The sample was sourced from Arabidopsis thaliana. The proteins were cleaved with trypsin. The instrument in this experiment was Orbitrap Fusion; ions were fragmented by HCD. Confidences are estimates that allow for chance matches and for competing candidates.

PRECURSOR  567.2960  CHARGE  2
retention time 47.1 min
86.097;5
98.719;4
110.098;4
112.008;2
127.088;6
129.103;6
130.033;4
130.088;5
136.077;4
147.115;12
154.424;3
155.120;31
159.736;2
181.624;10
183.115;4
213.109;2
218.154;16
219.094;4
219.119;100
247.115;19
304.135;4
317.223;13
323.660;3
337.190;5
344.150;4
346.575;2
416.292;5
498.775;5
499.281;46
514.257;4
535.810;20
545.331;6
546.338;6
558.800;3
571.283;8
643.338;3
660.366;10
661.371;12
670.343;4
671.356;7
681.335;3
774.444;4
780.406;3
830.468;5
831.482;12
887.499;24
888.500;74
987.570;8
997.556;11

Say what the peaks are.
y1 +K (147.115); y2 +A (218.154); y3 +V (317.223); y4 +V (416.292); y5 +E (545.331); y6 +D (660.366); y8 +GI (830.468); y9 +G (887.499); b2 +M(ox)V (247.115); b3 +G (304.135); y1-H2O (129.103); y1-NH3 (130.088); y6-NH3 (643.338); b2-CH4SO (183.115); a2 (219.119); prec-NH3^2 (558.800); internal DEV (344.150); immonium L/I (86.097)

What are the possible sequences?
{"M(ox)VGGIDEVVAK": 0.99}

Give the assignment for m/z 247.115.
At m/z 247.115 the ion is b2, which denotes the first 2 residues (MV), charge 1+.

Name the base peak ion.
Ion: a2. m/z: 219.119. Corresponds to the first 2 residues (MV), charge 1+, minus CO.

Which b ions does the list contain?
b2 and b3.

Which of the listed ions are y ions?
y1, y2, y3, y4, y5, y6, y8 and y9.